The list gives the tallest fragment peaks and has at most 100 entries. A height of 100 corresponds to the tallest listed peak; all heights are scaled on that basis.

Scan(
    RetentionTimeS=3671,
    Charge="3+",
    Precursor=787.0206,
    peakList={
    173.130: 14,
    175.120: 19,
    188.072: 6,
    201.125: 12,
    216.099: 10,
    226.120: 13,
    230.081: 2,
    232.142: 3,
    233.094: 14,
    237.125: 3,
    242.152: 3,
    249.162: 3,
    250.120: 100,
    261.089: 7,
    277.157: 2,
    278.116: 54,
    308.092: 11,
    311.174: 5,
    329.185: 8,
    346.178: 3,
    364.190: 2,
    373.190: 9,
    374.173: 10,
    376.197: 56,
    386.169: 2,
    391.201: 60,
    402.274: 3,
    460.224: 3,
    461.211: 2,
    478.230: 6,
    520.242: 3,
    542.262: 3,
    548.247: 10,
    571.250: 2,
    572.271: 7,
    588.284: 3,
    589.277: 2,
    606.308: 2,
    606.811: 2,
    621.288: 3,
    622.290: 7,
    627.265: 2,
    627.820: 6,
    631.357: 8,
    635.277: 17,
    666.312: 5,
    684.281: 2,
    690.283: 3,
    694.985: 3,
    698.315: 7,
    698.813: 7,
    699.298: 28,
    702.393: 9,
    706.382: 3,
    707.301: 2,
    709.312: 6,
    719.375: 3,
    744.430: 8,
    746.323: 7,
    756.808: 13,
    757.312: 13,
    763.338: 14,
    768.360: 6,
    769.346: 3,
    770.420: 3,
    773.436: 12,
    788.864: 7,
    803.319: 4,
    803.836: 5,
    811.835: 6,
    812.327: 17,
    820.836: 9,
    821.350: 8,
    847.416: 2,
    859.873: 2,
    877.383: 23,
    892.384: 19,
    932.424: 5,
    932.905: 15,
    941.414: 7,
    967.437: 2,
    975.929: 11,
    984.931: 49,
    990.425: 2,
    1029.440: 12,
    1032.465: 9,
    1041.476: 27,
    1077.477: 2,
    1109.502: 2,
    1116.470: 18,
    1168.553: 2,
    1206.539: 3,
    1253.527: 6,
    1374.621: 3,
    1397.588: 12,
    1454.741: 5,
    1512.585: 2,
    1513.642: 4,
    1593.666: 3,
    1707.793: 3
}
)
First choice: NYLSQLQDGSHSHEQSGDGSGR, probability 0.99
Mods: none
Molecular formula: C94H143N33O39
Explained intensity: 76%
Backbone bonds with an ion: 17 of 21
Source protein: Cuticular protein, putative (IscW_ISCW008454, B7PRE4)
Precursor neutral mass: 2358.040 Da
Order not shown by the fragments: N1-Y2, G9-S10, G17-D18, G19-S20
Annotation: y1+ at 175.120 | y2+ at 232.142 | y4+ at 376.197 | y6+ at 548.247 | y7+ at 635.277 | y8+ at 763.338 | y9+ at 892.384 | y10+ at 1029.440 | y11+ at 1116.470 | y12+ at 1253.527 | y12++ at 627.265 | y14+ at 1397.588 | y14++ at 699.298 | y15++ at 756.808 | y16++ at 820.836 | y17++ at 877.383 | y18++ at 941.414 | y19++ at 984.931 | y20++ at 1041.476 | b2+ at 278.116 | b3+ at 391.201 | b4+ at 478.230 | b6+ at 719.375 | b11++ at 622.290 | y8-NH3+ at 746.323 | y14-H2O++ at 690.283 | y16-H2O++ at 811.835 | y16-NH3++ at 812.327 | y18-NH3++ at 932.905 | y19-H2O++ at 975.929 | y20-H2O++ at 1032.465 | b2-NH3+ at 261.089 | b3-H2O+ at 373.190 | b3-NH3+ at 374.173 | b4-H2O+ at 460.224 | b4-NH3+ at 461.211 | b5-H2O+ at 588.284 | a2+ at 250.120 | internal LS-CO at 173.130 | internal LS at 201.125 | internal SQ at 216.099 | internal QL at 242.152 | internal YL-CO at 249.162 | internal YL at 277.157 | internal LSQ-H2O at 311.174 | internal LSQ at 329.185 | internal YLS-H2O at 346.178 | internal YLS at 364.190 | y15++ isotope at 757.312

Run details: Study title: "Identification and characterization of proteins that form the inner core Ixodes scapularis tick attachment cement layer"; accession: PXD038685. Organisms in this study: Ixodes scapularis and Oryctolagus cuniculus. Laser-captured cement from skin cryosections extracted in urea buffer, reduced (TCEP), alkylated (iodoacetamide), trypsin-digested in solution; nanoflow reversed-phase C18 LC-MS/MS on Easy NanoLC II with Q Exactive, searched against tick and rabbit proteins. Proteins were cut into peptides with trypsin. Which instrument? Q Exactive HF.